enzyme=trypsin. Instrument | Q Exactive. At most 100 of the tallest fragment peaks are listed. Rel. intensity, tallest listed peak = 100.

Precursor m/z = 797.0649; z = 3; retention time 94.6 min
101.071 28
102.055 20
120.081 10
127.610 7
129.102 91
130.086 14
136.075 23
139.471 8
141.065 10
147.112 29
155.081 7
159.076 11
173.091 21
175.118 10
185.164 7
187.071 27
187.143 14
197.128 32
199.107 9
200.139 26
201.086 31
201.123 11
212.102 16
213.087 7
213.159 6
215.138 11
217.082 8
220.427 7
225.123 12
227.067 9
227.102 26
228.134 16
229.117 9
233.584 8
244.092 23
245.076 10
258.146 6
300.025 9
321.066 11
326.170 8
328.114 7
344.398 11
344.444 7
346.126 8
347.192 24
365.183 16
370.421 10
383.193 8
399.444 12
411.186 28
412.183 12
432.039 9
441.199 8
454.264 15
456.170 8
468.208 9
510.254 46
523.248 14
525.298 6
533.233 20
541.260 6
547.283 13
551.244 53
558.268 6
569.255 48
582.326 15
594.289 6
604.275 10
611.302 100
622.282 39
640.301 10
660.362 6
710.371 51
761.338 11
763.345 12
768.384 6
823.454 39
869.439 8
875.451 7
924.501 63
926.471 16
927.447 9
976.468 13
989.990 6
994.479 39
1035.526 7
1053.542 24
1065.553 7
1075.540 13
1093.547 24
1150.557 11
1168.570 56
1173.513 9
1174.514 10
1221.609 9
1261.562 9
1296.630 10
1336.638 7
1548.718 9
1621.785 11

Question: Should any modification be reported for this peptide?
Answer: Yes, specifically cyclisation to pyroglutamate on the N-terminus.

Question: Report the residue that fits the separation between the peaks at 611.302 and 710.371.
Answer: The match is valine (V): gap 99.069, residue mass 99.068.

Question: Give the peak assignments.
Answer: 147.112 = y1 +K | 347.192 = y3 +AE | 510.254 = y4 +Y | 611.302 = y5 +T | 710.371 = y6 +V | 823.454 = y7 +L | 924.501 = y8 +T | 1053.542 = y9 +E | 1168.570 = y10 +D | 1296.630 = y11 +Q | 1621.785 = y14 +PEV | 875.451 = y15(2+) +K | 225.123 = b2 +[Gln->pyro-Glu]-QL | 411.186 = b4 +AD | 468.208 = b5 +G | 569.255 = b6 +T | 768.384 = b8 +AK | 994.479 = b10 +PE | 1093.547 = b11 +V | 547.283 = b11(2+) | 1221.609 = b12 +Q | 1336.638 = b13 +D | 129.102 = y1-H2O | 130.086 = y1-NH3 | 258.146 = y2-H2O | 1035.526 = y9-H2O | 1150.557 = y10-H2O | 551.244 = b6-H2O | 622.282 = b7-H2O | 976.468 = b10-H2O | 1075.540 = b11-H2O | 1548.718 = b15-H2O | 197.128 = a2 | 383.193 = a4 | 541.260 = a6 | 1065.553 = a11 | 141.065 = int GT-H2O | 155.081 = int TA-H2O | 159.076 = int GT | 173.091 = int TA | 185.164 = int LV-CO | 187.071 = int AD | 187.143 = int TL-CO | 199.107 = int PE-CO | 200.139 = int AK | 201.086 = int AE | 201.123 = int VT | 213.159 = int LV | 215.138 = int TL | 217.082 = int DE-CO | 227.067 = int DE-H2O | 227.102 = int PE | 228.134 = int VQ | 229.117 = int EV | 244.092 = int QD | 245.076 = int DE | 326.170 = int PEV | 328.114 = int DET-H2O | 346.126 = int DET | 454.264 = int KPEV | 101.071 = Q immonium | 102.055 = E immonium | 136.075 = Y immonium

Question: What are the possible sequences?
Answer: [Gln->pyro-Glu]-QLADGTAKPEVQDETLVTYAEK
Confidence: high, 99%

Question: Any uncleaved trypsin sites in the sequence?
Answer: Zero missed sites.

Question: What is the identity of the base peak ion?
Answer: mz=611.302; ion=y5; description=the last 5 residues (TYAEK), charge 1+

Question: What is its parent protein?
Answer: Methionyl-tRNA formyltransferase (fmt, Q8X8F1, Escherichia coli), residues 186 to 207.

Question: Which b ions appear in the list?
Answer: b2, b4, b5, b6, b8, b10, b11, b12 and b13.